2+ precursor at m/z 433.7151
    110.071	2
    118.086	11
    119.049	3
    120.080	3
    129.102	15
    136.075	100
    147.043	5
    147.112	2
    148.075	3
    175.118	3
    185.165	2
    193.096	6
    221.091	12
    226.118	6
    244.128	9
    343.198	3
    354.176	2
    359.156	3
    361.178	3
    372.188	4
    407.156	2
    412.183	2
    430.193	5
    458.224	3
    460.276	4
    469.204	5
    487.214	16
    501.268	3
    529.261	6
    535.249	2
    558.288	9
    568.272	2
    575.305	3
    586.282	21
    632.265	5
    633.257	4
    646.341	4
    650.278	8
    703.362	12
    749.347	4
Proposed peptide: YGADKDVV - 99%
Mods: none
Chemical formula: C38H59N9O14
Calculated monoisotopic mass: 865.4181 Da
Error: -2.9 ppm
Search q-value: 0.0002
Neutral mass: 865.416 Da
Order not shown by the fragments: none
Peak identities: y1 at 118.086 | y4 at 460.276 | y5 at 575.305 | y6 at 646.341 | y7 at 703.362 | b2 at 221.091 | b4 at 407.156 | b5 at 535.249 | b6 at 650.278 | b7 at 749.347 | b6-H2O at 632.265 | b6-NH3 at 633.257 | a2 at 193.096 | internal DK at 244.128 | internal KDV at 343.198 | internal DKD at 359.156 | internal GADK at 372.188 | internal ADKD at 430.193 | internal DKDV at 458.224 | imm Y at 136.075

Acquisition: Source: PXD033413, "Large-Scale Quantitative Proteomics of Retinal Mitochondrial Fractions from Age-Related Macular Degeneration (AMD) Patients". The sample was taken from Homo sapiens. Recorded for this sample: material: retinal pigment epithelium, organelle-enriched fraction; clinical group: early AMD (Minnesota Grading System stage 2). Peptides were produced with trypsin as the protease. The mass spectrometer was Orbitrap Fusion Lumos.